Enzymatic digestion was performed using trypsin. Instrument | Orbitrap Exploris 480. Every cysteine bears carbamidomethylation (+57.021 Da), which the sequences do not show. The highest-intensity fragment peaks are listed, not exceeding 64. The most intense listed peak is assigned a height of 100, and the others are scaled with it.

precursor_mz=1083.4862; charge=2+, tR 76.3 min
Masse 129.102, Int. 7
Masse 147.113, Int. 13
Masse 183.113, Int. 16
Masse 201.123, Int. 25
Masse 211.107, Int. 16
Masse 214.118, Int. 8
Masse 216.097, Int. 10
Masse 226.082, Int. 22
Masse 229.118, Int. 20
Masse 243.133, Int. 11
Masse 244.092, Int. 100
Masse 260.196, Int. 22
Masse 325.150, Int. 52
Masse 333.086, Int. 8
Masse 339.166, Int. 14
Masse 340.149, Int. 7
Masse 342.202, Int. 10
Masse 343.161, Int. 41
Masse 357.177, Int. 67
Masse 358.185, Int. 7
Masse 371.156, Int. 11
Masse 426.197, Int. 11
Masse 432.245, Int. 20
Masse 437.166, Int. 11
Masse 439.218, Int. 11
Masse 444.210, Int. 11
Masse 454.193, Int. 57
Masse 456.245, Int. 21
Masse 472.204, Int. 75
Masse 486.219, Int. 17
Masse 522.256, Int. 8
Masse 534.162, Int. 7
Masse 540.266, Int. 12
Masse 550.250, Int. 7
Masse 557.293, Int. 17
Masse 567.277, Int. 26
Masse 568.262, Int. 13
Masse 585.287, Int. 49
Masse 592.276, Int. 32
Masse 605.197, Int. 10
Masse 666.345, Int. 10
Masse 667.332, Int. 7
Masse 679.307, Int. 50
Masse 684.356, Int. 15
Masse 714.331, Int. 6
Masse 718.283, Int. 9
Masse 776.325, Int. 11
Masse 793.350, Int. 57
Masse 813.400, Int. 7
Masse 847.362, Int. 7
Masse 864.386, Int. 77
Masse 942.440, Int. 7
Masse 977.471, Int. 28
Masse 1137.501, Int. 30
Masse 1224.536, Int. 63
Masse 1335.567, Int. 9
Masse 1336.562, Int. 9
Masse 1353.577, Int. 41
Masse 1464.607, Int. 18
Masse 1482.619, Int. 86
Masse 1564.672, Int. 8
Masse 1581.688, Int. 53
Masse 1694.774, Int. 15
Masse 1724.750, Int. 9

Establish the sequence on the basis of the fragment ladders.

For precursor m/z 1083.4862 and charge 2+: neutral mass 2164.958 Da.

y series from the C-terminal end, starting value H2O + H+ (19.018):
y1 147.113: +128.095 = K
y2 260.196: +113.083 = L/I
y4 432.245: +172.049 = a gap, perhaps D + G
y5 592.276: +160.031 = C(+57.02)
y6 679.307: +87.031 = S
y7 793.350: +114.043 = N
y8 864.386: +71.036 = A
y9 977.471: +113.085 = L/I
y10 1137.501: +160.030 = C(+57.02)
y11 1224.536: +87.035 = S
y12 1353.577: +129.041 = E
y13 1482.619: +129.042 = E
y14 1581.688: +99.069 = V
y15 1694.774: +113.086 = L/I
Going from the last y ion to the whole peptide (MH+): 471.19 = a gap (residues unknown)

b ions: N-terminus first, starting mass one proton (1.007):
b2 229.118: +228.111 = a gap, perhaps D + L/I, or E + V, or M + P
b3 343.161: +114.043 = N
b4 472.204: +129.043 = E
b5 585.287: +113.083 = L/I
b6 684.356: +99.069 = V
b7 813.400: +129.044 = E
b8 942.440: +129.040 = E

Reading, N- to C-terminus: [228.111]NELVEESCLANSC[172.049]LK (unresolved stretches are given as masses). I and L are not distinguished.

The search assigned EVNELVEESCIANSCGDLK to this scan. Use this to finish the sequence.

228.111: EV, 228.111 by calculation
172.049: GD, 172.048 by calculation
Total: 2164.962 Da calculated, 2164.958 Da from the precursor.

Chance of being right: 99%
Fragment matches: int NE 244.092, y13 1482.619, y8 864.386, b4 472.204, int NEL 357.177, y11 1224.536, b4-H2O 454.193, y7 793.350, y14 1581.688, b3-H2O 325.150, y6 679.307, b5 585.287, y12 1353.577, b3 343.161, y5 592.276, y10 1137.501, y9 977.471, b5-H2O 567.277, a2 201.123, y2 260.196, int NE-H2O 226.082, int VNEL 456.245, y4 432.245, b2 229.118, y13-H2O 1464.607, a5 557.293, b2-H2O 211.107, b6 684.356, y15 1694.774, int NEL-H2O 339.166, b5-NH3 568.262, y1 147.113, y7-NH3 776.325, int EL 243.133, a4 444.210, int ELV 342.202, int NE-CO 216.097, b6-H2O 666.345, y12-NH3 1336.562, y12-H2O 1335.567, y14-NH3 1564.672, int VN 214.118, int CGD 333.086, y8-NH3 847.362, b6-NH3 667.332, b7 813.400, b8 942.440, y1-H2O 129.102